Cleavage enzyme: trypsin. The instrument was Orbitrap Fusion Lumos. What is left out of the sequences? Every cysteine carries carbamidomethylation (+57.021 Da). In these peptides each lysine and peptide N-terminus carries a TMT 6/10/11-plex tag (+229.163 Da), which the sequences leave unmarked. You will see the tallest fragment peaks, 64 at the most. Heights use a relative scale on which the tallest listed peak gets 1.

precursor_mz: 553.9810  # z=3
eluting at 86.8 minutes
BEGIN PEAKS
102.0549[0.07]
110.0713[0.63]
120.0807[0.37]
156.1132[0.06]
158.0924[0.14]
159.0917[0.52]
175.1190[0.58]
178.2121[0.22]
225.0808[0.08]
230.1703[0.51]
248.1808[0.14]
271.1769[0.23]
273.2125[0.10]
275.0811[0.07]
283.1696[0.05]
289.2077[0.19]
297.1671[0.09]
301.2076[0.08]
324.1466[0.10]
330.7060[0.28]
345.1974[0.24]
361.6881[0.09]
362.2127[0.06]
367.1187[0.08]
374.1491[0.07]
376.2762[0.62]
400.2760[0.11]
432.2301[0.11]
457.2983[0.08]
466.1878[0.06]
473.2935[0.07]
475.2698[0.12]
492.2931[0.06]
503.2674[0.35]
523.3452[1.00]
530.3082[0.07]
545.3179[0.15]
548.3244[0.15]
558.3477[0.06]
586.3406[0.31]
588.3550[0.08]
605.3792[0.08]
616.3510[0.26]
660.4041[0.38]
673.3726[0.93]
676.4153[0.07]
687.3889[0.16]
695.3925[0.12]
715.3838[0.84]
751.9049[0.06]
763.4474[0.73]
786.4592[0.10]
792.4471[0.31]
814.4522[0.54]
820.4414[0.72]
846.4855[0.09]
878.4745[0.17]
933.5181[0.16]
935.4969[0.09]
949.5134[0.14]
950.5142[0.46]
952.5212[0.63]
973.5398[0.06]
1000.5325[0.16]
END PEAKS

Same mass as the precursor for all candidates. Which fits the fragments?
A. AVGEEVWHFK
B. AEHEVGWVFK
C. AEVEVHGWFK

Option A. Count the b and y ions that match: 12 for A, 3 for B and 3 for C.

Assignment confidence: 0.99
Peak annotations: y1 at 376.2762, y2 at 523.3452, y3 at 660.4041, y3 2+ at 330.7060, y4 at 846.4855, b1 at 301.2076, b2 at 400.2760, b3 at 457.2983, b4 at 586.3406, b5 at 715.3838, b6 at 814.4522, b7 at 1000.5325, a1 at 273.2125, a4 at 558.3477, a5 at 687.3889, a6 at 786.4592, E immonium at 102.0549, H immonium at 110.0713, F immonium at 120.0807, W immonium at 159.0917, tag ion at 230.1703